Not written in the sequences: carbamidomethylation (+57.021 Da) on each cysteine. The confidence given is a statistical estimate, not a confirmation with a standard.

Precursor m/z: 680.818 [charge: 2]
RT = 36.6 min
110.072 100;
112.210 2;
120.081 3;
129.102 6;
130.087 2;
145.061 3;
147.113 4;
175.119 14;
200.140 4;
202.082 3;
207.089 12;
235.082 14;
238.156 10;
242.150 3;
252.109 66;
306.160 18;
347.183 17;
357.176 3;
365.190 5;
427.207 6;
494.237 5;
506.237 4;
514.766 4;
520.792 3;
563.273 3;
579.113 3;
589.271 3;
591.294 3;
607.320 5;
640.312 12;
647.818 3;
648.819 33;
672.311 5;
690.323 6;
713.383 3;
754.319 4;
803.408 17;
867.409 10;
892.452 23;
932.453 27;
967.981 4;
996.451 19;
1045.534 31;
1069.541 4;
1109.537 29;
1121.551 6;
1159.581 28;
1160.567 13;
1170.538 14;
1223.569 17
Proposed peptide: HNLELTM[Oxidation]AEMR, probability 99%
Mods: oxidation on M7
Elemental formula: C55H93N17O19S2
Share of listed intensity explained: 75%
Backbone bonds with an ion: 8 of 10
Taxon: Homo sapiens
Interpreted peaks:
110.072  H immonium
175.119  y1
235.082  b2-17
252.109  b2
306.160  y2
347.183  b3-18
357.176  internal-NLE
365.190  b3
494.237  b4
506.237  y4
607.320  b5
648.819  p-64^2+
672.311  p-17^2+
690.323  y6-64
754.319  y6
803.408  y7-64
867.409  y7
932.453  y8-64
996.451  y8
1045.534  y9-64
1109.537  y9
1159.581  y10-64
1223.569  y10

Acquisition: Sample from Homo sapiens. Sample conditions: strain: U2OS; treatment: hydroxyurea; time: 24 h; extract: His10-SUMO-2 conjugate purification (denaturing). Peptides were produced with trypsin as the protease. For these spectra the fragmentation method was HCD.